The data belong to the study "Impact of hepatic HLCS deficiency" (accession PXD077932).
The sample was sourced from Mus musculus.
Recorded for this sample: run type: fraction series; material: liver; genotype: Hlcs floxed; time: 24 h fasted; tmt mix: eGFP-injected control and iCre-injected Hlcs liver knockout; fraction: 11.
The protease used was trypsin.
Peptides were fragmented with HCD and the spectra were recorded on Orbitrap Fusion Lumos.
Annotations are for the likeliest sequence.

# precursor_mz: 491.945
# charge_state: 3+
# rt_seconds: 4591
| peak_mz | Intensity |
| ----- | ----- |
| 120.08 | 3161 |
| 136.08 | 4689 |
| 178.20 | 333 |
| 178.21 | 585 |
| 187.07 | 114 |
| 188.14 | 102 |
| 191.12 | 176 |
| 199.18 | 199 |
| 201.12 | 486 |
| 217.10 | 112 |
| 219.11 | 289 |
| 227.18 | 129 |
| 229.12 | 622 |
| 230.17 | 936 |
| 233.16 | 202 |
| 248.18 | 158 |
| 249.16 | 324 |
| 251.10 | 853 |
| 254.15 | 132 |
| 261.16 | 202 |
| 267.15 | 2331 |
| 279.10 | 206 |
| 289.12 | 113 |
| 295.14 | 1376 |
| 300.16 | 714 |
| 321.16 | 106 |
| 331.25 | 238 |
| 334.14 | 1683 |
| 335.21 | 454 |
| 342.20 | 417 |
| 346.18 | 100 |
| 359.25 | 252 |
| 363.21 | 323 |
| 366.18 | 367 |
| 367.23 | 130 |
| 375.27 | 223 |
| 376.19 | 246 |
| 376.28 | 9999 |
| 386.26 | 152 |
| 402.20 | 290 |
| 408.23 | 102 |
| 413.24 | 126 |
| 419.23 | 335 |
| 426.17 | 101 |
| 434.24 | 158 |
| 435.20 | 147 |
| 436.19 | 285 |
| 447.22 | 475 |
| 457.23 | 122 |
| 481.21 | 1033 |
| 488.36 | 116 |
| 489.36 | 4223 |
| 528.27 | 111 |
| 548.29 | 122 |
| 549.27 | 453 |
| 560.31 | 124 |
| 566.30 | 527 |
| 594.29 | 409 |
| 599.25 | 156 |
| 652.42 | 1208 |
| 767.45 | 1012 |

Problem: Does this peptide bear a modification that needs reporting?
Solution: Yes (a TMT 6/10/11-plex tag on K10).

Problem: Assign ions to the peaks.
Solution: y1 +K(tmt) = 376.28 | y2 +I = 489.36 | y3 +Y = 652.42 | y4 +D = 767.45 | b2 +FF = 295.14 | b3 +A = 366.18 | b4 +D = 481.21 | b5 +L = 594.29 | y1-NH3 = 359.25 | a2 = 267.15 | a5 = 566.30 | internal AD = 187.07 | internal FA-CO = 191.12 | internal LL-CO = 199.18 | internal DL-CO = 201.12 | internal FA = 219.11 | internal LL = 227.18 | internal DL = 229.12 | internal DY-CO = 251.10 | internal DY = 279.10 | internal ADL = 300.16 | internal FAD = 334.14 | internal DLL = 342.20 | internal ADLL = 413.24 | internal FADL = 447.22 | internal DLLD = 457.23 | immonium F = 120.08 | immonium Y = 136.08 | cleaved tag = 230.17

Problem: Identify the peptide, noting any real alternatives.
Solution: FFADLLDYIK(tmt)
Certainty: 99%
Other candidates: none close

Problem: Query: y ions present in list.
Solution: y1, y2, y3 and y4.

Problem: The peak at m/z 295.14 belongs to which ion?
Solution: Assignment for m/z 295.14: b2, i.e. the first 2 residues (FF), charge 1+.

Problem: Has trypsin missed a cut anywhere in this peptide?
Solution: Missed cleavages: none.